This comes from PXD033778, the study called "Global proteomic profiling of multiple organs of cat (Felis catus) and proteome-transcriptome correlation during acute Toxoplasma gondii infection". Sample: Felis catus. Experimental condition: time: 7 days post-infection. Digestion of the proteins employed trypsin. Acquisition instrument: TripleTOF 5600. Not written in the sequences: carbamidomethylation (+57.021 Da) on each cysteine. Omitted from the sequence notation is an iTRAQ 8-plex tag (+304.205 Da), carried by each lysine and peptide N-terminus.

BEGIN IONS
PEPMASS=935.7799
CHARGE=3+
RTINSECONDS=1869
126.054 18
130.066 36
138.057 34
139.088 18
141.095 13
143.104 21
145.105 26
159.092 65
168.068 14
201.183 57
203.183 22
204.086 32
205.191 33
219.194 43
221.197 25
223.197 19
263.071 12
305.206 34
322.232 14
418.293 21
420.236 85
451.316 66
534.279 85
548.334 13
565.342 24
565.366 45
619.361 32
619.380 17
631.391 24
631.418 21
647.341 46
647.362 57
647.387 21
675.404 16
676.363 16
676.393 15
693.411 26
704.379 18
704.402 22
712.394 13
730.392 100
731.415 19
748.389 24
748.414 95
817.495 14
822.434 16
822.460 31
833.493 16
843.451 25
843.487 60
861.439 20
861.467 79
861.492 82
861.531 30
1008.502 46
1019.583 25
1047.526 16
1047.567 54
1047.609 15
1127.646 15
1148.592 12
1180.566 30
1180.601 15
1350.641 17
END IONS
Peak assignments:
mz,ion
451.316,y1+ +K
565.366,y2+ +N
693.411,y3+ +Q
822.460,y4+ +E
1008.502,y6+ +GE
1180.566,y8+ +GD
420.236,b1+ +D
534.279,b2+ +N
647.362,b3+ +L
748.414,b4+ +T
861.492,b5+ +L
1047.567,b6+ +W
548.334,y2-NH3+
675.404,y3-H2O+
676.393,y3-NH3+
730.392,b4-H2O+
843.487,b5-H2O+
619.380,a3+
833.493,a5+
1019.583,a6+
159.092,imm W
Proposed peptide: DNLTLWTSDM[+15.9949]QGDGEEQNK, probability 99%
Molecular formula: C103[13C]14H185N31[15N]2O44S
Calculated monoisotopic mass: 2804.3384 Da
Intensity explained: 50%
Bond coverage: 12 of 18
Residues the ladder does not order: T7-Q11, G12-D13, G14-E15